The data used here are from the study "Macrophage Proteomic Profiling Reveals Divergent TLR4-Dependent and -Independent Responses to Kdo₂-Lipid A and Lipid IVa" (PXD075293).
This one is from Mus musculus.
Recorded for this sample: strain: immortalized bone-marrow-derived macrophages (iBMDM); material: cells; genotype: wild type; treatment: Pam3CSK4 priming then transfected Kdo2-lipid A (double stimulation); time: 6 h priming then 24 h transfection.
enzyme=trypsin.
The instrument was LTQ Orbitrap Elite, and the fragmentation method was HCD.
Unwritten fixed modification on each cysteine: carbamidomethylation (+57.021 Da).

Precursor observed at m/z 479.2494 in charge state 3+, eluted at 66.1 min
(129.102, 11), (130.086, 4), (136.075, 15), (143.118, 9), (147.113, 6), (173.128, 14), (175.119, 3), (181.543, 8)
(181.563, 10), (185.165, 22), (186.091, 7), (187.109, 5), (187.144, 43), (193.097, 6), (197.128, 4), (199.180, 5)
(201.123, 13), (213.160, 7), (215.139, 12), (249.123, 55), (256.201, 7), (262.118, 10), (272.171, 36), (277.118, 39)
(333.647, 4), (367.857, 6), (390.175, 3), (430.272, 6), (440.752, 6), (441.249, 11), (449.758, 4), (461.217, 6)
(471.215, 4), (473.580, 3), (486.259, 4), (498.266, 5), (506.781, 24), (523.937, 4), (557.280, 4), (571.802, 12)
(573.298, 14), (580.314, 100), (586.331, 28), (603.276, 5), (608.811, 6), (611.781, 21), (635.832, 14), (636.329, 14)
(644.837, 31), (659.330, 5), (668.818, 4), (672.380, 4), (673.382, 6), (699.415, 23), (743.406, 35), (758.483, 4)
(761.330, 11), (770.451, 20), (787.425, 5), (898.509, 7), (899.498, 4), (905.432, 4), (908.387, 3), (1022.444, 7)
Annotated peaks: 147.113 = y1, 187.109 = y3++, 586.331 = y5, 699.415 = y6, 770.451 = y7, 898.509 = y8, 449.758 = y8++, 506.781 = y9++, 580.314 = y10++, 644.837 = y11++, 277.118 = b2, 129.102 = y1-H2O, 130.086 = y1-NH3, 440.752 = y8-H2O++, 441.249 = y8-NH3++, 498.266 = y9-NH3++, 635.832 = y11-H2O++, 249.123 = a2, 262.118 = int FN, 390.175 = int FNQ, 461.217 = int FNQA, 636.329 = y11-H2O++ iso1
Putative IDs:
1. FEFNQALGRPEK (very high)
Mass error: +0.6 ppm
Backbone bonds with an ion: 9 of 11
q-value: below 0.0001
Protein: Ubiquitin carboxyl-terminal hydrolase 25 (Usp25, P57080)
Location: 377-388
Taxon: Mus musculus
Measured neutral mass: 1434.726 Da